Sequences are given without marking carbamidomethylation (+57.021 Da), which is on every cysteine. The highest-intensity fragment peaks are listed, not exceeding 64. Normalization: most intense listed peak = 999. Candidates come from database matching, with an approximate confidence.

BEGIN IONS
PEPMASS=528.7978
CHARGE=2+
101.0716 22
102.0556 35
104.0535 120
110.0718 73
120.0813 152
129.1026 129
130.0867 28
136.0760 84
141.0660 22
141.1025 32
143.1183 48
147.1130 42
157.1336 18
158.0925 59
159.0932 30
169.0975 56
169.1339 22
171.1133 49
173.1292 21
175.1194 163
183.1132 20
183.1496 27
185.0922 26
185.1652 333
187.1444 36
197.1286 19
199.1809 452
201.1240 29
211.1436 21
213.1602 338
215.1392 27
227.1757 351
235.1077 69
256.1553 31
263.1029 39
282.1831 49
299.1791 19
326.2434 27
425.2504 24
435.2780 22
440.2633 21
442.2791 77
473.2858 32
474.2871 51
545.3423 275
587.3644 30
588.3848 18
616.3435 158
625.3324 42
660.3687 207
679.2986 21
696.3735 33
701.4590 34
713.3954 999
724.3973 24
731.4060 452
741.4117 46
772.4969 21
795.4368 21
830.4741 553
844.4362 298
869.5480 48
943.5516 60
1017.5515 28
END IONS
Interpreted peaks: [(104.0535, "imm(M)"), (158.0925, "y1-NH3"), (175.1194, "y1"), (185.1652, "a2"), (213.1602, "b2"), (256.1553, "y5-H2O(2+)"), (425.2504, "y4-NH3"), (442.2791, "y4"), (616.3435, "y6"), (696.3735, "y7-NH3"), (713.3954, "y7"), (844.4362, "y8")]
Call: LVMPSSPLGR
ID confidence: very strong
Molecular formula: C46H81N13O13S | Intensity explained: 39% | Backbone bonds with an ion: 5 of 9 | Measured neutral mass: 1055.581 Da | Order not shown by the fragments: L1-V2, P7-G9

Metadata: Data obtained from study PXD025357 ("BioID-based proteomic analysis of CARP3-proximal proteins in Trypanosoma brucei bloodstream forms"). The analysed material came from Trypanosoma brucei. Proteolysis: trypsin. The experiment used Q Exactive as its mass spectrometer. Fragment m/z values are singly charged equivalents where a charge could be assigned, and as recorded otherwise.